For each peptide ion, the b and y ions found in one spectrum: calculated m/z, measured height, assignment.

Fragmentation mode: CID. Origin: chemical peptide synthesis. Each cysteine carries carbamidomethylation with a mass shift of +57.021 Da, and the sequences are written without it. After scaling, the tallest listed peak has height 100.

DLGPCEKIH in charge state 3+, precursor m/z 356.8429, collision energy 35
135.08, 1% y2^2+
156.08, 3% y1
199.13, 1% y3^2+
229.12, 10% b2
263.65, 1% y4^2+
269.16, 1% y2
286.14, 1% b3
343.67, 2% y5^2+
383.19, 1% b4
392.19, 15% y6^2+
397.26, 1% y3
400.68, 1% b7^2+
420.71, 100% y7^2+
457.23, 1% b8^2+
477.25, 1% y8^2+
526.30, 1% y4
543.22, 1% b5
672.27, 1% b6
686.33, 1% y5
800.36, 1% b7

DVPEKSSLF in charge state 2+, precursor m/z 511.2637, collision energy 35
166.09, 1% y1
215.10, 5% b2
279.17, 1% y2
285.15, 1% b5^2+
312.16, 1% b3
328.67, 1% b6^2+
366.20, 1% y3
372.18, 1% b7^2+
404.22, 100% y7^2+
428.72, 1% b8^2+
441.20, 1% b4
453.23, 1% y4
453.75, 1% y8^2+
569.29, 1% b5
581.33, 1% y5
656.33, 1% b6
710.37, 1% y6
743.36, 1% b7
807.42, 17% y7
856.44, 3% b8

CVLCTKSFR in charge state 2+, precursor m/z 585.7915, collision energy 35
175.12, 3% y1
260.11, 33% b2
269.16, 1% y4^2+
319.68, 1% y5^2+
322.19, 7% y2
373.19, 20% b3
399.70, 12% y6^2+
409.22, 34% y3
425.20, 2% b7^2+
456.24, 39% y7^2+
498.74, 3% b8^2+
505.78, 11% y8^2+
533.22, 23% b4
537.31, 23% y4
634.27, 4% b5
638.36, 40% y5
762.36, 3% b6
798.39, 78% y6
849.40, 3% b7
911.48, 100% y7
996.46, 5% b8
1010.55, 1% y8

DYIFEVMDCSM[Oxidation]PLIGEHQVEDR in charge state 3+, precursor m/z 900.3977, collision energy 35
279.10, 4% b2
290.15, 1% y2
392.18, 11% b3
392.19, 11% y6^2+
419.19, 2% y3
456.71, 1% y7^2+
485.22, 18% y8^2+
518.26, 2% y4
539.25, 5% b4
541.76, 3% y9^2+
598.31, 4% y10^2+
646.83, 48% y11^2+
668.29, 15% b5
720.35, 22% y12^2+
763.87, 21% y13^2+
767.36, 31% b6
783.37, 3% y6
843.88, 28% y14^2+
912.42, 1% y7
966.92, 100% y16^2+
969.44, 12% y8
1013.43, 6% b8
1027.44, 1% b17^2+
1080.97, 65% y18^2+
1082.52, 17% y9
1173.46, 6% b9
1260.49, 3% b10
1263.04, 3% b21^2+
1292.58, 4% y21^2+
1292.66, 4% y11
1407.53, 8% b11
1504.58, 1% b12
1617.66, 1% b13
1730.75, 9% b14
1916.81, 1% b16

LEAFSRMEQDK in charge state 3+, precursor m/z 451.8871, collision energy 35
131.57, 1% y2^2+
147.11, 1% y1
195.60, 1% y3^2+
243.13, 61% b2
260.12, 1% y4^2+
262.14, 1% y2
314.17, 6% b3
325.64, 1% y5^2+
352.69, 2% b6^2+
390.20, 1% y3
403.69, 2% y6^2+
418.21, 1% b7^2+
447.21, 1% y7^2+
461.24, 1% b4
482.73, 1% b8^2+
519.24, 1% y4
520.75, 44% y8^2+
546.76, 1% b9^2+
548.27, 1% b5
604.27, 3% b10^2+
620.78, 100% y10^2+
650.28, 2% y5
704.37, 1% b6
806.38, 1% y6
835.41, 1% b7
893.41, 1% y7
964.46, 1% b8

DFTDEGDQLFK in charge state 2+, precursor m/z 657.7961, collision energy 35
263.10, 38% b2
294.18, 30% y2
354.19, 1% y6^2+
364.15, 24% b3
407.27, 29% y3
476.22, 2% y8^2+
479.18, 13% b4
526.75, 73% y9^2+
535.32, 31% y4
608.22, 54% b5
650.35, 17% y5
665.24, 1% b6
707.37, 83% y6
780.27, 32% b7
836.41, 48% y7
908.33, 12% b8
951.44, 68% y8
1021.41, 28% b9
1052.49, 100% y9
1168.48, 63% b10
1199.56, 1% y10

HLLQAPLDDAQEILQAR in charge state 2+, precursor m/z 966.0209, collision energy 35
364.23, 4% b3
374.21, 2% y3
464.76, 1% y8^2+
487.30, 6% y4
492.29, 7% b4
502.26, 1% b9^2+
537.78, 1% b10^2+
563.33, 25% b5
600.38, 4% y5
601.81, 1% b11^2+
636.33, 1% y11^2+
660.38, 1% b6
666.33, 1% b12^2+
684.86, 3% y12^2+
720.38, 3% y13^2+
729.43, 4% y6
773.47, 3% b7
779.42, 1% b14^2+
840.95, 4% y15^2+
843.45, 1% b15^2+
857.48, 3% y7
878.97, 4% b16^2+
888.49, 14% b8
897.49, 2% y16^2+
928.52, 17% y8
1003.52, 10% b9
1043.55, 20% y9
1074.56, 2% b10
1158.57, 7% y10
1202.62, 3% b11
1271.66, 3% y11
1331.66, 5% b12
1368.71, 100% y12
1439.75, 34% y13
1444.74, 7% b13
1557.83, 4% b14
1567.81, 12% y14
1680.89, 30% y15
1685.89, 3% b15
1756.92, 2% b16
1793.98, 1% y16

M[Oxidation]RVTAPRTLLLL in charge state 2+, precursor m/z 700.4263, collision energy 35
245.19, 2% y2
304.14, 1% b2
358.27, 1% y3
364.76, 1% y6^2+
403.21, 1% b3
413.28, 1% y7^2+
414.73, 1% b7^2+
448.80, 1% y8^2+
465.25, 2% b8^2+
471.35, 1% y4
499.32, 1% y9^2+
504.26, 3% b4
521.79, 3% b9^2+
548.86, 1% y10^2+
572.40, 1% y5
575.30, 2% b5
578.34, 4% b10^2+
626.91, 4% y11^2+
634.88, 11% b11^2+
672.35, 100% b6
728.50, 1% y6
825.56, 4% y7
828.45, 1% b7
896.59, 2% y8
929.50, 1% b8
997.64, 4% y9
1096.71, 7% y10
1155.67, 1% b10
1268.75, 1% b11